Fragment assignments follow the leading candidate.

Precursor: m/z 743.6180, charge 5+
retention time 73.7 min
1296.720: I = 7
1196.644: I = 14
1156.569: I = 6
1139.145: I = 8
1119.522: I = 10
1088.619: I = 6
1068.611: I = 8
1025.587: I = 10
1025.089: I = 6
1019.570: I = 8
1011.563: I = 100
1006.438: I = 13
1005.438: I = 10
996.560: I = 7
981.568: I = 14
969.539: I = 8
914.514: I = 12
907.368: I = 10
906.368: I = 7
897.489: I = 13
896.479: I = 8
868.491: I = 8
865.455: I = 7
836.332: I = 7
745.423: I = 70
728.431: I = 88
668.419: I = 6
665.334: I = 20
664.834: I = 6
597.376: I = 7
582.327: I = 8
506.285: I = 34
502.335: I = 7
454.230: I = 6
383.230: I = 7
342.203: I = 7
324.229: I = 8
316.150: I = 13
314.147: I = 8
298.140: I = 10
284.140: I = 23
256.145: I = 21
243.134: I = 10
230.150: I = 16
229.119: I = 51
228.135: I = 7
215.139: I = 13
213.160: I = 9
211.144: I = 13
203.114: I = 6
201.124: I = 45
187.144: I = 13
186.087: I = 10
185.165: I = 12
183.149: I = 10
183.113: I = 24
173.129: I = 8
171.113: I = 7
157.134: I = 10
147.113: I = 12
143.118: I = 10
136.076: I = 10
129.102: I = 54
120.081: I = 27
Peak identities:
1011.563 → y8+
728.431 → y6+
129.102 → y1-H2O+
229.119 → b2+
201.124 → a2+
506.285 → y8++
284.140 → PW internal
256.145 → PW-CO internal
230.150 → TK internal
1196.644 → y10+
215.139 → LT internal
316.150 → b3+
187.144 → LT-CO internal
185.165 → VL-CO internal
147.113 → y1+
914.514 → y7+
186.087 → QG internal
298.140 → b3-H2O+
143.118 → LG-CO internal
243.134 → LE internal
1025.587 → b20++
213.160 → VL internal
582.327 → PEVQK internal
314.147 → QGQ internal
1019.570 → y29+++
1139.145 → b23++
342.203 → VLE internal
502.335 → y4+
1296.720 → b13+
996.560 → y18++
171.113 → LG internal
228.135 → VQ internal
454.230 → PEVQ internal
1088.619 → y20++
Suggested sequence: LDSLTKPQGSLGVLEALAKQLGGIQGQPWPEVQKK (confidence 90%)
Mods: none
Error: +0.5 ppm
Explained intensity: 64%
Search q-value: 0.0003
Measured neutral mass: 3713.054 Da
Stretches of unproven order: L1-D2, L4-K6, P7-V13, L14-E15, A16-L17, A18-Q20, L21-G23, I24-Q25, G26-Q27, P30-E31, V32-K34

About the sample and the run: Digestion enzyme: trypsin. Data were collected with HCD fragmentation on Orbitrap Exploris 480.